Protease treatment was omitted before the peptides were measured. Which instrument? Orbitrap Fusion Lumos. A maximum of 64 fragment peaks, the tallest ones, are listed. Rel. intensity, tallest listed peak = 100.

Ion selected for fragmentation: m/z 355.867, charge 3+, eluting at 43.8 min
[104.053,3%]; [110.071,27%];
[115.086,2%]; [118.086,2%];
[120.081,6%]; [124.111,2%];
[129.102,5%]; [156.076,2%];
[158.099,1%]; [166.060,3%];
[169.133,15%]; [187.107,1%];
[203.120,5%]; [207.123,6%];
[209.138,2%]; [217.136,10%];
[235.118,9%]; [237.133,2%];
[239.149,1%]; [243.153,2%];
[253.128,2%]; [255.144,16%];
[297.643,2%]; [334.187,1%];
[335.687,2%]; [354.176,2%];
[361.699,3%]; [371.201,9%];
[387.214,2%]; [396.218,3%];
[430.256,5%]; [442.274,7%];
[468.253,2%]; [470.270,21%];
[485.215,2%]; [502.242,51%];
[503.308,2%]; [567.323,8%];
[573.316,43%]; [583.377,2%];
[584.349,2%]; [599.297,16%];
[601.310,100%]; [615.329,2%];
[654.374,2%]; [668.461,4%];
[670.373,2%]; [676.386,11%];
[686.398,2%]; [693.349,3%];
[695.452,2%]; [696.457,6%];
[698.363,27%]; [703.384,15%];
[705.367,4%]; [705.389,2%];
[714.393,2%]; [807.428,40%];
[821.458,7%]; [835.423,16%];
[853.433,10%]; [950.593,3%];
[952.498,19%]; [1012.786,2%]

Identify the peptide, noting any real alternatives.
IMVRDVPHV
Certainty: 99%

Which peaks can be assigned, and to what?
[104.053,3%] imm(M); [110.071,27%] imm(H);
[115.086,2%] unknown; [118.086,2%] y1;
[120.081,6%] unknown; [124.111,2%] unknown;
[129.102,5%] unknown; [156.076,2%] unknown;
[158.099,1%] unknown; [166.060,3%] unknown;
[169.133,15%] unknown; [187.107,1%] unknown;
[203.120,5%] unknown; [207.123,6%] unknown;
[209.138,2%] unknown; [217.136,10%] a2;
[235.118,9%] unknown; [237.133,2%] y2-18;
[239.149,1%] unknown; [243.153,2%] unknown;
[253.128,2%] unknown; [255.144,16%] y2;
[297.643,2%] unknown; [334.187,1%] y3-18;
[335.687,2%] unknown; [354.176,2%] unknown;
[361.699,3%] y6(2+); [371.201,9%] unknown;
[387.214,2%] unknown; [396.218,3%] unknown;
[430.256,5%] unknown; [442.274,7%] unknown;
[468.253,2%] unknown; [470.270,21%] unknown;
[485.215,2%] unknown; [502.242,51%] unknown;
[503.308,2%] unknown; [567.323,8%] unknown;
[573.316,43%] unknown; [583.377,2%] unknown;
[584.349,2%] unknown; [599.297,16%] unknown;
[601.310,100%] unknown; [615.329,2%] b5;
[654.374,2%] unknown; [668.461,4%] unknown;
[670.373,2%] unknown; [676.386,11%] unknown;
[686.398,2%] a6; [693.349,3%] unknown;
[695.452,2%] unknown; [696.457,6%] unknown;
[698.363,27%] unknown; [703.384,15%] unknown;
[705.367,4%] y6-17; [705.389,2%] unknown;
[714.393,2%] b6; [807.428,40%] unknown;
[821.458,7%] y7; [835.423,16%] unknown;
[853.433,10%] unknown; [950.593,3%] unknown;
[952.498,19%] y8; [1012.786,2%] unknown